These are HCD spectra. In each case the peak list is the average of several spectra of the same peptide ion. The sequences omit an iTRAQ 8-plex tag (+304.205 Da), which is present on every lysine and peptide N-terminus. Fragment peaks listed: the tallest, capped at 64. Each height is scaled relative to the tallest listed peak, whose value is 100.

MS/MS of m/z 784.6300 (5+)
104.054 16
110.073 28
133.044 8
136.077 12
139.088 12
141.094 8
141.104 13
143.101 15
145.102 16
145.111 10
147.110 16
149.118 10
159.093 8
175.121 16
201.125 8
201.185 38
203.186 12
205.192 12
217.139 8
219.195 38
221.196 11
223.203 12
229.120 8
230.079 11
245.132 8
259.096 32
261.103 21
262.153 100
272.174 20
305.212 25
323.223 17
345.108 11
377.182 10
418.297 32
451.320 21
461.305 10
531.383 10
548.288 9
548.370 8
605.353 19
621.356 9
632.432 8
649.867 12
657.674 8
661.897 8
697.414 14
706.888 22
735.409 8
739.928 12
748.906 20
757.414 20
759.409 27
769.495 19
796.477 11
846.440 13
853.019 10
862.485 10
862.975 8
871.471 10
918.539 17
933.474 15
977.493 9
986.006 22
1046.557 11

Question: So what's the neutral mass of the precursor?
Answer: M = (m/z − 1.00728) × 5 = 3918.114 Da.

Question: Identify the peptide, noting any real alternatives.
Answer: IITHPNFNGNTLDNDIMLIKLSSPATLN[+0.9840]SR
Chance of being right: 99%

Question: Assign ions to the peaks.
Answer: imm(M) (104.054), imm(H) (110.073), y(1) (175.121), internal LS (201.125), internal IM-28 (217.139), internal LD (229.120), internal DN (230.079), internal IM (245.132), y(2) (262.153), whole tag (305.212), internal DND (345.108), y(3) (377.182), b(1) (418.297), b(2) (531.383), b(8)^2+ (621.356), b(3) (632.432), b(9)^2+ (649.867), b(10)^2+ (706.888), y(11)^2+ (739.928), b(11)-17^2+ (748.906), b(11)^2+ (757.414), y(7) (759.409), b(4) (769.495), y(12)^2+ (796.477), y(8) (846.440), y(13)^2+ (853.019), b(13)^2+ (871.471), y(14)^2+ (918.539), y(9) (933.474), b(15)-17^2+ (977.493), b(15)^2+ (986.006), y(10) (1046.557)

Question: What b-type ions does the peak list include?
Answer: b1, b2, b3, b4, b8, b9, b10, b11, b13 and b15.